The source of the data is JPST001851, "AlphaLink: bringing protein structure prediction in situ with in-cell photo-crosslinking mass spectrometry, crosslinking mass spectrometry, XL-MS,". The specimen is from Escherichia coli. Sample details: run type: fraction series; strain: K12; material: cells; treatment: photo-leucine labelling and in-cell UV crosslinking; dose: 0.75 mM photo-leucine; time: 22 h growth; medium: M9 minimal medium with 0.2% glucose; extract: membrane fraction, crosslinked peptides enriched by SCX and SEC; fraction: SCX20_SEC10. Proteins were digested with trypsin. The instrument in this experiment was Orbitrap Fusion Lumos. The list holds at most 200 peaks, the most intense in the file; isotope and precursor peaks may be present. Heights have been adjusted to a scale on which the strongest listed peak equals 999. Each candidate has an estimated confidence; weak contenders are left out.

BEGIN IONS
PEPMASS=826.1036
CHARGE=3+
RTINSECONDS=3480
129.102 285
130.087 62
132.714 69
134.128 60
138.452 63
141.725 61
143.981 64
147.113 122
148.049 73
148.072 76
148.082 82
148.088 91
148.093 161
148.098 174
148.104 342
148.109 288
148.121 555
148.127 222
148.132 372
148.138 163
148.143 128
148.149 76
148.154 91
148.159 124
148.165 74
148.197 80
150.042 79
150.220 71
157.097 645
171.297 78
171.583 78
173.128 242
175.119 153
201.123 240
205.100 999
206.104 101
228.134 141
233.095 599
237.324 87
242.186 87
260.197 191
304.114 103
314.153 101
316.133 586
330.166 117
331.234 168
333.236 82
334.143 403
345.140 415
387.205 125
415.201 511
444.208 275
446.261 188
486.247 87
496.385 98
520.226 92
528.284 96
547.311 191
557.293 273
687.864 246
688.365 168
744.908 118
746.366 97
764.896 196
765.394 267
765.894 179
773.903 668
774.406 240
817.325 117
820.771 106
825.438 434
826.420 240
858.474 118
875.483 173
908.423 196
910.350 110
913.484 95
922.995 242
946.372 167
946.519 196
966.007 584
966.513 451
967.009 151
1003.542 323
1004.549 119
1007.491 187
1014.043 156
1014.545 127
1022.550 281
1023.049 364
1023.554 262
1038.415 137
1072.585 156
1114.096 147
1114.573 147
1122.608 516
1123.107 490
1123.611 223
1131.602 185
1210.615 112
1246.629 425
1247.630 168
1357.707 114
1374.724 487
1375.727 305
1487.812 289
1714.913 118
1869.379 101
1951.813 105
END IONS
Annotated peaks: 147.113 [y1], 260.197 [y2], 331.234 [y3], 446.261 [y4], 547.311 [y5], 875.483 [y8], 946.519 [y9], 1003.542 [y10], 1131.602 [y11], 1246.629 [y12], 1374.724 [y13], 687.864 [y13++], 1487.812 [y14], 966.007 [y18++], 1022.550 [y19++], 1122.608 [y21++], 233.095 [b2], 334.143 [b3], 129.102 [y1-H2O], 130.087 [y1-NH3], 242.186 [y2-H2O], 1114.573 [y11-NH3], 557.293 [y11-H2O++], 1357.707 [y13-NH3], 913.484 [y17-H2O++], 1014.043 [y19-NH3++], 1114.096 [y21-NH3++], 316.133 [b3-H2O], 415.201 [b4-H2O], 528.284 [b5-H2O], 205.100 [a2], 173.128 [int(TV-CO)], 201.123 [int(TV)], 228.134 [int(QV)], 330.166 [int(ISE)], 345.140 [int(SEQ)], 444.208 [int(SEQV)], 206.104 [a2 iso1], 688.365 [y13++ iso1], 966.513 [y18++ iso1], 967.009 [y18++ iso2], 1004.549 [y10 iso1], 1014.545 [y19-NH3++ iso1], 1023.049 [y19++ iso1], 1023.554 [y19++ iso2], 1123.107 [y21++ iso1], 1123.611 [y21++ iso2], 1247.630 [y12 iso1], 1375.727 [y13 iso1]
Sequences that fit:
- TMTVISEQVIKDQGATNLTDALK, 99%
PTMs: none; Precursor error: -0.0 ppm; Bonds covered: 16 of 22; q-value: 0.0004